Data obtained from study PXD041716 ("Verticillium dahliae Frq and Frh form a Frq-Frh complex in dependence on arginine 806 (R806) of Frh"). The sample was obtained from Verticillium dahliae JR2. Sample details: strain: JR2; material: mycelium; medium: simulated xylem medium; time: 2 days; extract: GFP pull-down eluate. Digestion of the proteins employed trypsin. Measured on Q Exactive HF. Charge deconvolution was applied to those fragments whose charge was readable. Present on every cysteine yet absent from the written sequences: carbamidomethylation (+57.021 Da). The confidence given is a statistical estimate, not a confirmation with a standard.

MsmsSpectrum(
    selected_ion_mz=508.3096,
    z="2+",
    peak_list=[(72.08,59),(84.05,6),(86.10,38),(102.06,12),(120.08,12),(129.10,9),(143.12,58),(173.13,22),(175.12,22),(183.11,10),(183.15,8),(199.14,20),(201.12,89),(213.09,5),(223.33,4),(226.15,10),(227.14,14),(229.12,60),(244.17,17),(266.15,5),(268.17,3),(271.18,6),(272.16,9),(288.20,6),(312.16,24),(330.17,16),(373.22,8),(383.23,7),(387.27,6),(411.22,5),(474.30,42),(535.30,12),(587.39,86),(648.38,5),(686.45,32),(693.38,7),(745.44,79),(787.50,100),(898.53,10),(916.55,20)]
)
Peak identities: 175.12: y1, 288.20: y2, 387.27: y3, 474.30: y4, 587.39: y5, 686.45: y6, 787.50: y7, 916.55: y8, 229.12: b2, 330.17: b3, 271.18: y2-NH3, 898.53: y8-H2O, 312.16: b3-H2O, 411.22: b4-H2O, 201.12: a2, 72.08: Imm-V, 84.05: Imm-E-H2O, 86.10: Imm-L/I, 102.06: Imm-E
Best candidate: VETVLSVLR
P(correct): 0.99
Could also be: none
Modified residues: none; Formula: C45H82N12O14; Calculated mass: 1014.6073 Da; Matched intensity: 66%; Bonds covered: 8 of 8; Observed mass: 1014.605 Da; Residues whose order the peaks leave open: none